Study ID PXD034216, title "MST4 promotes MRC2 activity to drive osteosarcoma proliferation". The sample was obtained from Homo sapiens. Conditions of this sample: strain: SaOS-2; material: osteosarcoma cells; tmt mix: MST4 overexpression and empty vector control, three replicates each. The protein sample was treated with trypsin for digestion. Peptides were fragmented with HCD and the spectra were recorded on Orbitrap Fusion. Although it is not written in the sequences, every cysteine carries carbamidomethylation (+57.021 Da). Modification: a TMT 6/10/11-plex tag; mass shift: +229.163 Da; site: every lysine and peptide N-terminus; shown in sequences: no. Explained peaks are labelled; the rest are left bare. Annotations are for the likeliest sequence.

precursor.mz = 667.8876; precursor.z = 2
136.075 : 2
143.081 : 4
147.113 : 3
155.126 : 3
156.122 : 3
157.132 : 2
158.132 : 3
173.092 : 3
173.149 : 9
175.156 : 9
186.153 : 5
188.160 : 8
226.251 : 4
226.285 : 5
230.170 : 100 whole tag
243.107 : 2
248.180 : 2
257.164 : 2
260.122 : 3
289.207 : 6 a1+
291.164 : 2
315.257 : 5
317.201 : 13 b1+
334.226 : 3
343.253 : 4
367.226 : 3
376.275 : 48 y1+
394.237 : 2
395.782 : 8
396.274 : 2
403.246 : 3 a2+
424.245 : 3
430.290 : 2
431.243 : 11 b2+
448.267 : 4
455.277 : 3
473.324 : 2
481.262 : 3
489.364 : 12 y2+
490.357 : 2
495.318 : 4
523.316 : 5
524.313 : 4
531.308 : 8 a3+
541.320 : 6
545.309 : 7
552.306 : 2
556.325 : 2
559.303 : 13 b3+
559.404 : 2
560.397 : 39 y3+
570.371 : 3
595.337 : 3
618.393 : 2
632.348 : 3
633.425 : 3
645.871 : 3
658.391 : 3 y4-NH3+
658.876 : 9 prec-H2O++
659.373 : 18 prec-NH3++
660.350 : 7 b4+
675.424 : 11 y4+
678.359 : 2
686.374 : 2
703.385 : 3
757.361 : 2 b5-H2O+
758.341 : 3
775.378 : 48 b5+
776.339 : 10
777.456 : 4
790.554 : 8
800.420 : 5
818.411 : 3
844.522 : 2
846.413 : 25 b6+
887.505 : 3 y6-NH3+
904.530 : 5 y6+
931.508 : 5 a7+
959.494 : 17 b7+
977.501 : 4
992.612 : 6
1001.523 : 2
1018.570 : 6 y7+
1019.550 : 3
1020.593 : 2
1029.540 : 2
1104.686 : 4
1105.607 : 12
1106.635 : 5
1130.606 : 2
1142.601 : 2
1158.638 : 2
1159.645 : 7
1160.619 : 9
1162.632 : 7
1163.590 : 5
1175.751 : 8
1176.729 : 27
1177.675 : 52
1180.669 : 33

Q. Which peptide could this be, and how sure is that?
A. SNQTDAIK - 99%

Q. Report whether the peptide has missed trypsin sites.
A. The peptide contains none.